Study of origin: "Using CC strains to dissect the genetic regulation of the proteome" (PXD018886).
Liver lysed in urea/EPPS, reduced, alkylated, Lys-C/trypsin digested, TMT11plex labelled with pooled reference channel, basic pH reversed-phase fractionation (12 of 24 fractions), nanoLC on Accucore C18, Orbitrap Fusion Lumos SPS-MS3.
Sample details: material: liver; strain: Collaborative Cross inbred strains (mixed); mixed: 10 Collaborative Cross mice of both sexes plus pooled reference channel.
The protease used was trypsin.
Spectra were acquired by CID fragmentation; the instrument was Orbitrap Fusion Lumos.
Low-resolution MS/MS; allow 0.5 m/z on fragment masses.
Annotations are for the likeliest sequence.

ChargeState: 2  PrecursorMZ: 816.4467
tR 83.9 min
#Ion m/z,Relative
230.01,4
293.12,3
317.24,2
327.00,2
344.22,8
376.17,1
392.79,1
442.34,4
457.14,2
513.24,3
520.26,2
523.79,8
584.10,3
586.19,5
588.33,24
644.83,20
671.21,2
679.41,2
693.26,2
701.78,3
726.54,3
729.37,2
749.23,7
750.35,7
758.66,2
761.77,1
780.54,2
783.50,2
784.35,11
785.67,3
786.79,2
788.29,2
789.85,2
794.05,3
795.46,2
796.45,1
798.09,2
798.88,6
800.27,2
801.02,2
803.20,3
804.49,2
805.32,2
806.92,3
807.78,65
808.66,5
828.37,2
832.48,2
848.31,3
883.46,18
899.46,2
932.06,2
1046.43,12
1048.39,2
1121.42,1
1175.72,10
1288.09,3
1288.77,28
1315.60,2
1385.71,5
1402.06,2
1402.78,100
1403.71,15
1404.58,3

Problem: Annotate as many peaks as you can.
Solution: 230.01 [y2]; 344.22 [y3]; 457.14 [y4]; 586.19 [y5]; 749.23 [y6]; 848.31 [y7]; 317.24 [b1]; 513.24 [b3]; 671.21 [b5]; 784.35 [b6]; 883.46 [b7]; 1046.43 [b8]; 1175.72 [b9]; 1288.77 [b10]; 1402.78 [b11]; 1385.71 [b11-NH3]; 807.78 [precursor-H2O^2+]; 1403.71 [b11 13C]

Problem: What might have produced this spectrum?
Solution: [TMT6plex]-SPVASIVYELNPN, 0.99

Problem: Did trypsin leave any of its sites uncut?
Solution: Zero missed sites.

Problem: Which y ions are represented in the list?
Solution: y2, y3, y4, y5, y6 and y7.

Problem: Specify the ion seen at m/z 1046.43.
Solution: You are looking at b8 at m/z 1046.43, which corresponds to the first 8 residues (SPVASIVY), charge 1+.

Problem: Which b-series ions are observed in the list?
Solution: b1, b3, b5, b6, b7, b8, b9, b10 and b11.